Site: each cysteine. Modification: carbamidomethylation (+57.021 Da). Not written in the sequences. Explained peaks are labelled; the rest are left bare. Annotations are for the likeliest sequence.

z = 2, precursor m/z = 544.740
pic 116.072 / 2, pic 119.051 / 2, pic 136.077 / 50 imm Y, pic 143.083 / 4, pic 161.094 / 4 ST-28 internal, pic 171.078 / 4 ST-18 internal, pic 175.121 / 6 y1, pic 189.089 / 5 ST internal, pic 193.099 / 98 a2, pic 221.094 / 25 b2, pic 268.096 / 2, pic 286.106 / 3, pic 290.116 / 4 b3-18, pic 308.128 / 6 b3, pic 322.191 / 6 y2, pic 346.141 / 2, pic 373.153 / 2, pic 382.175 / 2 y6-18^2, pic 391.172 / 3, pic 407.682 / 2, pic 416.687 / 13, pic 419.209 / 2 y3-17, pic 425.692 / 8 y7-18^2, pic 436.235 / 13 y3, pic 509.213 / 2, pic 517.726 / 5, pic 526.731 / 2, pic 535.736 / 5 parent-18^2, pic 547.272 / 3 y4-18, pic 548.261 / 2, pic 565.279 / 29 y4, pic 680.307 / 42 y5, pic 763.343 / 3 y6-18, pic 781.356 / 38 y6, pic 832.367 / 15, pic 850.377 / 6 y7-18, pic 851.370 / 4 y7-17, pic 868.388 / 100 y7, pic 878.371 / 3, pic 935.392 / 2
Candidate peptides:
  GYSTDENFR, probability 0.99
Chemical formula: C46H65N13O18
Calculated mass: 1087.4571 Da
Explained intensity: 88%
Bonds covered: 7 of 8
Source protein: Interferon-induced helicase C domain-containing protein 1 (IFIH1, Q9BYX4)
Position in protein: 4-12
Order not shown by the fragments: G1-Y2

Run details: In terms of species, the sample is from Homo sapiens. Fragmentation | HCD.